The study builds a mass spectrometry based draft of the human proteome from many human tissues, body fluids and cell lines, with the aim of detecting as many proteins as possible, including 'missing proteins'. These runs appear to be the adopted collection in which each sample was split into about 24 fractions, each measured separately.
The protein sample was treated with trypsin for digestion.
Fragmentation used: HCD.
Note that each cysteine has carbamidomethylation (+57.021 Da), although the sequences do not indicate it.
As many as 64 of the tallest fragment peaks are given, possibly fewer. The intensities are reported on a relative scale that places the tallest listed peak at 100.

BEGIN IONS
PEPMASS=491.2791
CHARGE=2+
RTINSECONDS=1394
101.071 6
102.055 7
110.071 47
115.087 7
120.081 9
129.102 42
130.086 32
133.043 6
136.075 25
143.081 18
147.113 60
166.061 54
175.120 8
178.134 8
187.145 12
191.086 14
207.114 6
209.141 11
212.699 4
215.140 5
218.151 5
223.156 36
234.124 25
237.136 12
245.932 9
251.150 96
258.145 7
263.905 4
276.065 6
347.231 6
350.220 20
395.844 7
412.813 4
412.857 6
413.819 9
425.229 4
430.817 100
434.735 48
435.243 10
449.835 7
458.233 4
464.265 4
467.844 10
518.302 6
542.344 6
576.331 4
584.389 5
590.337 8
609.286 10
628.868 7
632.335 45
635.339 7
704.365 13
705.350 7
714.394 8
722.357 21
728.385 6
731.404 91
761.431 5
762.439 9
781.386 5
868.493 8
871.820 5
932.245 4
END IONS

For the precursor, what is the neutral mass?
Evaluating 2 × (m/z − 1.00728) gives 980.544 Da.

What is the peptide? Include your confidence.
LHVNGNSIK (firm, 99%)

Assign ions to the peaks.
{"imm. H": 110.071, "y1-H2O+": 129.102, "y1-NH3+": 130.086, "y1+": 147.113, "internal-HV-CO": 209.141, "a2+": 223.156, "internal-HV": 237.136, "b2+": 251.150, "y3+": 347.231, "b3+": 350.220, "y8++": 434.735, "b4+": 464.265, "y6+": 632.335, "b7+": 722.357, "y7+": 731.404}

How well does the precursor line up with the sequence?
From the calculated m/z, 491.2774, an error of +3.4 ppm follows.